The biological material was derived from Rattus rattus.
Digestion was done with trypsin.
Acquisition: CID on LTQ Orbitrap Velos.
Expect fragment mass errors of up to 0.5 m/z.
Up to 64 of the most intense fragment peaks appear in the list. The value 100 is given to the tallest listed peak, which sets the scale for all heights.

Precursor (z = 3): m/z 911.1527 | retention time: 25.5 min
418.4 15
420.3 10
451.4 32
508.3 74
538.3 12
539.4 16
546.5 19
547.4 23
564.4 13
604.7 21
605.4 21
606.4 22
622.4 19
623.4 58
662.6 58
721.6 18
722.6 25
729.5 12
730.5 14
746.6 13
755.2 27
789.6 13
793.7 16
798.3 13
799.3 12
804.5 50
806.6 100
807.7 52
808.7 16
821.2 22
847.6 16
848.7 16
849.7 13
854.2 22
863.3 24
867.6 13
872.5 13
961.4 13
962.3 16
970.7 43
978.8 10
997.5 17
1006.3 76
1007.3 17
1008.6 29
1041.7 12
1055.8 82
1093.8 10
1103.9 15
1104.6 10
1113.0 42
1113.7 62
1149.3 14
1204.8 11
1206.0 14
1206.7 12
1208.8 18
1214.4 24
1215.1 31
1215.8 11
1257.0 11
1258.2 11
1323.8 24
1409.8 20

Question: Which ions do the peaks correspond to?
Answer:
m/z 451.4: y1 +K[iTRAQ8plex]
m/z 508.3: y2 +G
m/z 622.4: y3 +N
m/z 721.6: y4 +V
m/z 418.4: b1 +[iTRAQ8plex]-I
m/z 546.5: b2 +Q
m/z 978.8: b3 +K[iTRAQ8plex]
m/z 547.4: b4(2+) +D
m/z 1208.8: b5 +D
m/z 1323.8: b6 +D
m/z 662.6: b6(2+)
m/z 755.2: b8(2+) +GQ
m/z 798.3: b9(2+) +S
m/z 863.3: b10(2+) +E
m/z 970.7: b12(2+) +SQ
m/z 1006.3: b13(2+) +A
m/z 1055.8: b14(2+) +V
m/z 1113.0: b15(2+) +N
m/z 789.6: b9-H2O(2+)
m/z 1093.8: b4 or y15(2+)

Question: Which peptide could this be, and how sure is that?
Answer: [iTRAQ8plex]-IQK[iTRAQ8plex]DDDGQSESQAVNGK[iTRAQ8plex], probability 0.90

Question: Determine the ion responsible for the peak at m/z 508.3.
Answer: The ion y2 accounts for m/z 508.3: the last 2 residues (GK), charge 1+.

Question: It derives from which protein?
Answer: Chromogranin-A (Chga, P10354, Rattus norvegicus), residues 278 to 294.